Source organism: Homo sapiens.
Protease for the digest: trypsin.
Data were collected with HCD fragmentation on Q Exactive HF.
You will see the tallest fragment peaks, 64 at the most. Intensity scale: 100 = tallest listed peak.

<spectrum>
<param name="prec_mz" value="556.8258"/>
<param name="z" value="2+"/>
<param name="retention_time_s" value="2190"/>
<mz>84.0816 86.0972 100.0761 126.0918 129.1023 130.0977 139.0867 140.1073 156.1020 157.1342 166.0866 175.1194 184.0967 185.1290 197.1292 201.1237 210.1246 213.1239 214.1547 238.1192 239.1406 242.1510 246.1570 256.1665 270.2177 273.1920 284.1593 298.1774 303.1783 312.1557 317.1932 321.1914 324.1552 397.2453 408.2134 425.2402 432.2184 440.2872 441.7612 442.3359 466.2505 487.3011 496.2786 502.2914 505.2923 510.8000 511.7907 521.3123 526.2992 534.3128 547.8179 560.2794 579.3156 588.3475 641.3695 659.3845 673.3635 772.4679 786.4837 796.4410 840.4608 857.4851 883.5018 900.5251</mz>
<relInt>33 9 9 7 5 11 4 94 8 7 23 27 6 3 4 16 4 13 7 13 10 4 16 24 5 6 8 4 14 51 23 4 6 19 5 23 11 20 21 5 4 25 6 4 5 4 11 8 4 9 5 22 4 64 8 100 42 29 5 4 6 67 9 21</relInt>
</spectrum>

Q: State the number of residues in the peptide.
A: Length: 8 residues.

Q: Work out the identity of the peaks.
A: y_1 at 175.1194; y_2 at 303.1783; y_3 at 432.2184; y_4 at 560.2794; y_5 at 673.3635; y_6 at 857.4851; y_7++ at 521.3123; b_2 at 256.1665; b_3 at 440.2872; y_6-NH3 at 840.4608; b_2-NH3 at 239.1406; parent-H2O++ at 547.8179; imm L/I at 86.0972

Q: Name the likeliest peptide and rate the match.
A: AK[Propionyl]K[Propionyl]LQEQR
Confidence in the match: high